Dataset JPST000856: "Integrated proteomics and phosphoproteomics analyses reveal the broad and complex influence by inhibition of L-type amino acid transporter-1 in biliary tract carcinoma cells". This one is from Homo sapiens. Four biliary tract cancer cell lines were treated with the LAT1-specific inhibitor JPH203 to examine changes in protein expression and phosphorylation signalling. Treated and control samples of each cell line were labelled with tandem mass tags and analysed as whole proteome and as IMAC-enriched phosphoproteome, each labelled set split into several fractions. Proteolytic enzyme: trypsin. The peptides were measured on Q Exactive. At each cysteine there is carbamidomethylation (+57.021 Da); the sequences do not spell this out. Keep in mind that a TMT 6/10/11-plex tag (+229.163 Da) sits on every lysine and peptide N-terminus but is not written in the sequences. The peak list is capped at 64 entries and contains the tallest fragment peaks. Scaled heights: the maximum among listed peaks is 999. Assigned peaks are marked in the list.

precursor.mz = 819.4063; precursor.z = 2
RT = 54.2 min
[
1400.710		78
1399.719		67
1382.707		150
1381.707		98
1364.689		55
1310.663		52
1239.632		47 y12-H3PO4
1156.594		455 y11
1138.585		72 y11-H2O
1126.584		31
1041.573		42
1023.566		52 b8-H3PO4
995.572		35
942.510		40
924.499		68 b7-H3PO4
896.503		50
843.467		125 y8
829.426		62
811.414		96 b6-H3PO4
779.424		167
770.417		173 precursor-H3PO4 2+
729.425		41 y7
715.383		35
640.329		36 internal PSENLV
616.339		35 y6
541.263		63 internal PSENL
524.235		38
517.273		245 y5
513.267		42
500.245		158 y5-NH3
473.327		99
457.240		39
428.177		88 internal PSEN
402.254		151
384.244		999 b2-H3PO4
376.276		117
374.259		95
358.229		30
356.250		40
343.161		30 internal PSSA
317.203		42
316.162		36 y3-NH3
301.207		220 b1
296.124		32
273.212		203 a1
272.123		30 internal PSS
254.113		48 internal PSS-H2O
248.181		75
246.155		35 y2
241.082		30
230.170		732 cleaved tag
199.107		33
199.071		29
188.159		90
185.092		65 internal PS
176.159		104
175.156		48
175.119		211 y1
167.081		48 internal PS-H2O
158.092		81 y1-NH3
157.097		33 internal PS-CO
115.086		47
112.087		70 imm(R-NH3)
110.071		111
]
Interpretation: AT[Phospho]PSENLVPSSAR (confidence 90%); else ATPS[Phospho]ENLVPSSAR (confidence 5%)
Elemental formula: C63[13C]4H114N18[15N]O26P
Precursor error: -2.7 ppm
Explained intensity: 67%
Bond coverage: 8 of 12
Protein's organism: Homo sapiens
Observed mass: 1636.798 Da
Order taken from the database: P3-E5, P9-S11